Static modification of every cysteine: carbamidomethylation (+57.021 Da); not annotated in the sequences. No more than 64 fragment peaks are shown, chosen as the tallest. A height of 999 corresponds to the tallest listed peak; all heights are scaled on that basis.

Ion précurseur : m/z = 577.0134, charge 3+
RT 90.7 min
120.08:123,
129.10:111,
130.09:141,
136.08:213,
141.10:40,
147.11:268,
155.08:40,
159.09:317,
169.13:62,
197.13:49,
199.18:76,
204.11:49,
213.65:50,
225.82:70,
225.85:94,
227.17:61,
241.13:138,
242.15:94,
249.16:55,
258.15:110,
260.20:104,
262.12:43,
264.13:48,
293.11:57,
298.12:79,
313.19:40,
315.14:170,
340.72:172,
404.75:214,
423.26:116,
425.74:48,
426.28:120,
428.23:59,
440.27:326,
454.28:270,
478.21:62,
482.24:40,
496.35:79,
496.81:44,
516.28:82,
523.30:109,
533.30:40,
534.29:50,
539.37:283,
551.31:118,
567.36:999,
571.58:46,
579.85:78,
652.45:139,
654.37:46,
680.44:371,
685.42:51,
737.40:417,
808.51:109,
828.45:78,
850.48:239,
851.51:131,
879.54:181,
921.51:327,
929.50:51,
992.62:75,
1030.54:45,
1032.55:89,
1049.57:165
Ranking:
#1 TRPVIIQALWQYIK (0.90)
Modifications: none | Chemical formula: C83H133N21O19 | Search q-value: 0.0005 | Protein's organism: Homo sapiens | Order taken from the database: T1-R2, P3-V4
Marked peaks: b5 at 567.36; y5 at 737.40; b6 at 680.44; y7 at 921.51; b8^2 at 440.27; W immonium at 159.09; a5 at 539.37; b4 at 454.28; y1 at 147.11; y6 at 850.48; b7^2 at 404.75; Y immonium at 136.08; b8 at 879.54; b6^2 at 340.72; int WQ at 315.14; y8 at 1049.57; y1-NH3 at 130.09; a6 at 652.45; b2-NH3 at 241.13; a4 at 426.28; y4 at 551.31; y3 at 423.26; y1-H2O at 129.10; b2 at 258.15; b7 at 808.51; y2 at 260.20; int IQ at 242.15; y8-NH3 at 1032.55; int II-CO at 199.18; b9 at 992.62; int WQY at 478.21; int PV-CO at 169.13; int II at 227.17; int LWQ at 428.23; y4-NH3 at 534.29; int PV at 197.13; y6^2 at 425.74; b9^2 at 496.81; int IQA at 313.19

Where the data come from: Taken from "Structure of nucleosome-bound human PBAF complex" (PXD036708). Organism: Homo sapiens. Sample details: strain: Expi293F; material: purified recombinant PBAF complex bound to acetylated nucleosome; treatment: DSS cross-linking with ADP-BeF3. The protease here was trypsin. Spectra from Q Exactive, fragmentation method HCD.